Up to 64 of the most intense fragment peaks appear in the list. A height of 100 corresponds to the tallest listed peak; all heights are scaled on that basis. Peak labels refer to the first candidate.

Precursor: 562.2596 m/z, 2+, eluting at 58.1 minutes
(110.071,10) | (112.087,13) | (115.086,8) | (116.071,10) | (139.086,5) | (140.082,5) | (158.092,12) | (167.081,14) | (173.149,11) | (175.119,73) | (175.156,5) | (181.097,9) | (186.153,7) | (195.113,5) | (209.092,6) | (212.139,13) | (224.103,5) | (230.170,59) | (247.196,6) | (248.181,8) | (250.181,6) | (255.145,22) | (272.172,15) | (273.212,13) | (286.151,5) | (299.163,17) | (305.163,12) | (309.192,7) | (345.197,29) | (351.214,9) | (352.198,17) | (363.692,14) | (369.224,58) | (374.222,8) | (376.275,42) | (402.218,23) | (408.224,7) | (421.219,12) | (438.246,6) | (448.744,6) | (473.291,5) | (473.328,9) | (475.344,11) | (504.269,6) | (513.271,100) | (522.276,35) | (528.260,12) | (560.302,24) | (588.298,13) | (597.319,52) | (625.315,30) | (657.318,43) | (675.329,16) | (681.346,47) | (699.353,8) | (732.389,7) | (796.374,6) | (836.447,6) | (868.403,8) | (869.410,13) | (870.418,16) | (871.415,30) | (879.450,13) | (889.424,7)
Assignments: 513.271 p-H3PO4²⁺, 175.119 y1, 230.170 tag ion, 369.224 y3, 681.346 y6-H3PO4, 657.318 b4-H3PO4, 345.197 b1, 560.302 a3, 402.218 b2, 255.145 y2-NH3, 352.198 y3-NH3, 272.172 y2, 112.087 imm(R-NH3), 588.298 b3, 158.092 y1-NH3, 351.214 y3-H2O, 374.222 a2, 438.246 y4-H3PO4, 195.113 PP internal
Best match: (+229.16)-DGWS(+79.97)PPR
Reliability: firm, 99%
Lower-ranked matches: none
PTMs: a TMT 6/10/11-plex tag on the N-terminus and phosphorylation on S4; Theoretical neutral mass: 1122.5062 Da; Bond coverage: 6 of 6; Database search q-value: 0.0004; Order not fixed by the main ion series: none

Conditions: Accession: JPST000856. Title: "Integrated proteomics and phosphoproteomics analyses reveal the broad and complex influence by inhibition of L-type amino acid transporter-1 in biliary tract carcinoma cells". Sample from Homo sapiens. Recorded for this sample: strain: HuCCT1; material: biliary tract cancer cells; extract: IMAC phosphopeptide enrichment. Cleaved with trypsin. Note that the instrument was Q Exactive.